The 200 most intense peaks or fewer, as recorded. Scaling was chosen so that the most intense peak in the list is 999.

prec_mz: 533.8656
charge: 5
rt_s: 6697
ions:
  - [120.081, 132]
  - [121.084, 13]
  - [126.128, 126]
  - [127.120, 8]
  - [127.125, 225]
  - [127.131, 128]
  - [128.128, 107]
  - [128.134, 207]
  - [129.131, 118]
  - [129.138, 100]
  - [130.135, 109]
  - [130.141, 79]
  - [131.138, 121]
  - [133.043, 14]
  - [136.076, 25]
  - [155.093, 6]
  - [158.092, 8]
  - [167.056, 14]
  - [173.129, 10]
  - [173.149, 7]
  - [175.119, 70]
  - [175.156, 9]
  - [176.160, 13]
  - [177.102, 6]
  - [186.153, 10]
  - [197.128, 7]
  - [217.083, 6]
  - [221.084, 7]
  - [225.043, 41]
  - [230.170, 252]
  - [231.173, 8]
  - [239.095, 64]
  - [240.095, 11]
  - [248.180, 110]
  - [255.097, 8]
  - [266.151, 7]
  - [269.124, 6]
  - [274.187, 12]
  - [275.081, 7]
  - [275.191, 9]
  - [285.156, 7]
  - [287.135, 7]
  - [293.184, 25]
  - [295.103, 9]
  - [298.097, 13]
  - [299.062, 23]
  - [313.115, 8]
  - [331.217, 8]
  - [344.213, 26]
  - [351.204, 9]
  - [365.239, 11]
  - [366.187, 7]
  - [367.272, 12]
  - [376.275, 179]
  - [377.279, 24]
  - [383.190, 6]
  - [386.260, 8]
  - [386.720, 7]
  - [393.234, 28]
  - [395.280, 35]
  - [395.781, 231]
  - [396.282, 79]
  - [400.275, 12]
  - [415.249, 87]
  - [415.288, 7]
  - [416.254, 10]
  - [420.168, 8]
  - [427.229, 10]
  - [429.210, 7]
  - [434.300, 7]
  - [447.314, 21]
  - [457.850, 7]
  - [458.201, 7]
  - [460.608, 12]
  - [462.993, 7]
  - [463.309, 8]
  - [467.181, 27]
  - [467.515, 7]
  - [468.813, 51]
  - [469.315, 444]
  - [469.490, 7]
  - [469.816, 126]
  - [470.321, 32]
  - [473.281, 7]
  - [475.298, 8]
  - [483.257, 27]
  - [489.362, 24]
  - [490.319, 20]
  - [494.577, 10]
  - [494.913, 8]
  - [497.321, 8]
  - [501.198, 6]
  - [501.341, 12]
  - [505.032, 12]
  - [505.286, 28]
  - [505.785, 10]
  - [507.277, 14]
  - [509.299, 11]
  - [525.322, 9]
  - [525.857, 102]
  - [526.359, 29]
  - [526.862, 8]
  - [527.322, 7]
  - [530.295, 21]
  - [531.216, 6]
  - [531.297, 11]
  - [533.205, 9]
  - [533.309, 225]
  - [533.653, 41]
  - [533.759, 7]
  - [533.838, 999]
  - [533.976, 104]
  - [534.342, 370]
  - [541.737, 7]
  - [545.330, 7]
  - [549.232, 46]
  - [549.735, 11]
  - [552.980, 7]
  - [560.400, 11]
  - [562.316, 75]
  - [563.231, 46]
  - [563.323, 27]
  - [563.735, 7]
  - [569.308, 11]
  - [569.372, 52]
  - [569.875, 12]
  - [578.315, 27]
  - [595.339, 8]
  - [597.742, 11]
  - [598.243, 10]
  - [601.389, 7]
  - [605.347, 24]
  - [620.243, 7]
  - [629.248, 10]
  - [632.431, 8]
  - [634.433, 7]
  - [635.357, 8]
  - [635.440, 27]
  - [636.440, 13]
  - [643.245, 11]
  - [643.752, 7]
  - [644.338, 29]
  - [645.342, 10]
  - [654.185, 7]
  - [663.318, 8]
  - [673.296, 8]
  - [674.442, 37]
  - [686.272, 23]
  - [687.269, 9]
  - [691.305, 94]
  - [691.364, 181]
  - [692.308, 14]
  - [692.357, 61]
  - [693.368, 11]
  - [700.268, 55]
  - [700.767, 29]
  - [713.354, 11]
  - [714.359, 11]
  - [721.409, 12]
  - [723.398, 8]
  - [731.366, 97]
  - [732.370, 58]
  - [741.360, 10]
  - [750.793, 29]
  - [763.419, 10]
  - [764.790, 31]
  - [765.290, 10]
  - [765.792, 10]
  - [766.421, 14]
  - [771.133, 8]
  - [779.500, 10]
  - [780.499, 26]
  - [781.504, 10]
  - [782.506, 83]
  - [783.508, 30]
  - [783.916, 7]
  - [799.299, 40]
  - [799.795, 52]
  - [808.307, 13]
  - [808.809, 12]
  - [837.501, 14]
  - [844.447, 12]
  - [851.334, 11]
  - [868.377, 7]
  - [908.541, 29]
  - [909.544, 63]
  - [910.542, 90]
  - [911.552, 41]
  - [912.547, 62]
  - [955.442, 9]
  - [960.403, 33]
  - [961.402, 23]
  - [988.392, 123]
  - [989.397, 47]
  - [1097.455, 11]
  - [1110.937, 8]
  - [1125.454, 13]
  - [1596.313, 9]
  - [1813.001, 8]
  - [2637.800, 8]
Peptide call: (ac)-TERFDC(cam)HHC(cam)NESLFGK(tmt)K(tmt)
Confidence: 99%
Other possibilities: none found
PTMs: acetylation on the N-terminus, carbamidomethylation on C6, carbamidomethylation on C9, a TMT 6/10/11-plex tag on K16 and a TMT 6/10/11-plex tag on K17
Mass error: -1.0 ppm
Protein match: Four and a half LIM domains protein 2 (FHL2, Q14192)
Location: 2-18
Protein's organism: Homo sapiens
Marked peaks: 469.315 is y4 2+ | 230.170 is cleaved tag | 395.781 is y3 2+ | 127.125 is tag reporter | 128.134 is tag reporter | 376.275 is y1 | 120.081 is imm F | 127.131 is tag reporter | 469.816 is y4 2+ isotope | 126.128 is tag reporter | 988.392 is b7 | 131.138 is tag reporter | 129.131 is tag reporter | 130.135 is tag reporter | 128.128 is tag reporter | 525.857 is y5 2+ | 129.138 is tag reporter | 691.305 is b5 | 130.141 is tag reporter | 396.282 is y3 2+ isotope | 700.268 is b10 2+ | 569.372 is y6 2+ | 799.795 is b12-NH3 2+ | 989.397 is b7 isotope | 563.231 is b8 2+ | 799.299 is b12-H2O 2+ | 960.403 is a7 | 470.321 is y4 2+ 2nd isotope | 764.790 is b11 2+ | 700.767 is b10 2+ isotope | 526.359 is y5 2+ isotope | 467.181 is b10 3+ | 377.279 is y1 isotope | 961.402 is a7 isotope | 133.043 is imm C(cam) | 692.308 is b5 isotope | 298.097 is internal C(cam)H | 121.084 is imm F isotope | 1125.454 is b8 | 808.307 is b12 2+ | 808.809 is b12 2+ isotope | 569.875 is y6 2+ isotope | 367.272 is y2 2+ | 1097.455 is a8 | 851.334 is b6 | 643.245 is b9 2+ | 765.792 is b11 2+ 2nd isotope | 765.290 is b11 2+ isotope | 673.296 is b5-H2O | 231.173 is cleaved tag isotope | 526.862 is y5 2+ 2nd isotope | 127.120 is tag reporter | 255.097 is b2-H2O | 429.210 is b3 | 467.515 is b10 3+ isotope | 563.735 is b8 2+ isotope | 643.752 is b9 2+ isotope | 275.081 is internal C(cam)N | 415.288 is internal GK(tmt) | 217.083 is internal ES

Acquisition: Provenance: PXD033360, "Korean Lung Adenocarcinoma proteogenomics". The sample was sourced from Homo sapiens. Conditions of this sample: material: lung tissue; clinical group: never-smoker lung adenocarcinoma without EGFR or ALK alteration; extract: tryptic peptides, high-pH reversed-phase fraction, global proteome; fraction: 16. Proteolysis: trypsin. Spectra were acquired by HCD fragmentation; the instrument was Q Exactive.